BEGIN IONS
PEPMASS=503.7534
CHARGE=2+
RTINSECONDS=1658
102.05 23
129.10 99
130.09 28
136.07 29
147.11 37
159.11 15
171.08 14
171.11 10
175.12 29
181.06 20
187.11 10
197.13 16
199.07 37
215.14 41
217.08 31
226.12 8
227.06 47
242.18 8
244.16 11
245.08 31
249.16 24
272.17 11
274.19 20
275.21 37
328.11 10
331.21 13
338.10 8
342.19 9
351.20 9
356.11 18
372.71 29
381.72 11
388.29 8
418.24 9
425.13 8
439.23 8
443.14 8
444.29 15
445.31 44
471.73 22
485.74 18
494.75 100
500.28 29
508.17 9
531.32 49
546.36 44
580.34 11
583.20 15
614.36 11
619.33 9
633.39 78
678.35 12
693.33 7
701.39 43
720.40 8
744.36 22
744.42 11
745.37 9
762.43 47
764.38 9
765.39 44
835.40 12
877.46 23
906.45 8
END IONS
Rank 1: EDESTGLKK - very strong, 99%
Modified residues: none
Chemical formula: C41H71N11O18
Theoretical neutral mass: 1005.4979 Da
Share of listed intensity explained: 52%
Backbone bonds with an ion: 8 of 8
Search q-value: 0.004
Precursor neutral mass: 1005.492 Da
Peptide ends: one end was not made by the enzyme
Identified fragments: 147.11 is y1, 275.21 is y2, 388.29 is y3, 445.31 is y4, 546.36 is y5, 633.39 is y6, 762.43 is y7, 381.72 is y7++, 877.46 is y8, 439.23 is y8++, 245.08 is b2, 129.10 is y1-H2O, 130.09 is y1-NH3, 744.42 is y7-H2O, 372.71 is y7-H2O++, 227.06 is b2-H2O, 356.11 is b3-H2O, 443.14 is b4-H2O, 102.05 is a1, 217.08 is a2, 494.75 is p-H2O++, 171.11 is internal GL, 242.18 is internal LK

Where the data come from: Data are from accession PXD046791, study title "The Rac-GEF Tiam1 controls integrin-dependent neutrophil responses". Species sampled: Mus musculus. Digested with trypsin. Fragmentation was carried out by HCD, with Orbitrap Fusion Lumos as the instrument.